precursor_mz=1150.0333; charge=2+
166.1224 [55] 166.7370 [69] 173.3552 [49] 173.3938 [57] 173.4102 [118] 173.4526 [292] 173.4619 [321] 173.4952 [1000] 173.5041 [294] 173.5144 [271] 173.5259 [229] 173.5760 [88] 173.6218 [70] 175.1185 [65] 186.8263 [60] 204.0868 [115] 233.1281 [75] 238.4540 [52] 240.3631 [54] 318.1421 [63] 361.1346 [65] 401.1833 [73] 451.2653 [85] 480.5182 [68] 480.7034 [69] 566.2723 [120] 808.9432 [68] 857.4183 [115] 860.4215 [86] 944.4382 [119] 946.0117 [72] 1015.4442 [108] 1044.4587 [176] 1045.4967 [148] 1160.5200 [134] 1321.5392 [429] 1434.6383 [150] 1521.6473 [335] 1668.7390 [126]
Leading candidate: VLGPYTFSIC[+58.0055]DTSGFSDYIR
Estimated probability: 99%
Formula: C104H151N23O34S
Theoretical neutral mass: 2298.0514 Da
Precursor mass error: +0.3 ppm
Stretches of unproven order: V1-G3, P4-T6, G14-D17, Y18-I19
Ion assignments: 175.12 [y1]; 318.14 [int GPY]; 361.13 [int DTSG]; 451.27 [y3]; 857.42 [y7]; 944.44 [y8]; 1015.44 [y17^2]; 1045.50 [y9]; 1160.52 [y10]; 1321.54 [y11]; 1434.64 [y12]; 1521.65 [y13]; 1668.74 [y14]

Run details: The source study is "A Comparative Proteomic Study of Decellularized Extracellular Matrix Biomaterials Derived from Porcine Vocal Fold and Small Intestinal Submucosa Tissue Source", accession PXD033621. Biological source: Sus scrofa. The sample: material: vocal fold; treatment: native (not decellularized). The proteins were cleaved with trypsin. Spectra from Orbitrap Fusion.